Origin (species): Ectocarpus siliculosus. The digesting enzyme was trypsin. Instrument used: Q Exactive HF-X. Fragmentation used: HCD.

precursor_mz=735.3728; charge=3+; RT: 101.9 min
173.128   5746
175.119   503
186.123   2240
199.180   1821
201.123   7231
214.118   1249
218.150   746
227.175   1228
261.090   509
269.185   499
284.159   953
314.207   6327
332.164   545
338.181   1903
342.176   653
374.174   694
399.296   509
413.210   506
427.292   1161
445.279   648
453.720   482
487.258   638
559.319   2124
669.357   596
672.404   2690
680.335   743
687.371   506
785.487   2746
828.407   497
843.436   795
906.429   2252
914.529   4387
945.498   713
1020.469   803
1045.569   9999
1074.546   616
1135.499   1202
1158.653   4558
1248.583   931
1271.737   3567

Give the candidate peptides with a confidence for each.
NVAQVLM[Oxidation]AIIDNPENLDYR [near certain, 99%]

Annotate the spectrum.
y7 (906.429), a2 (186.123), y2 (338.181), b2 (214.118), y9 (1135.499), y10 (1248.583), y8 (1020.469), b8 (843.436), y5 (680.335), b4 (413.210), y1 (175.119), y7^2 (453.720)

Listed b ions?
b2, b4 and b8.

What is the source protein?
NADH dehydrogenase (Ubiquinone) (NDA, D7FUY2), residues 244 to 262.

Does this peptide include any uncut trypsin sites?
Missed sites: 0.

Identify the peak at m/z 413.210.
Identity of m/z 413.210: b4 - the first 4 residues (NVAQ), charge 1+.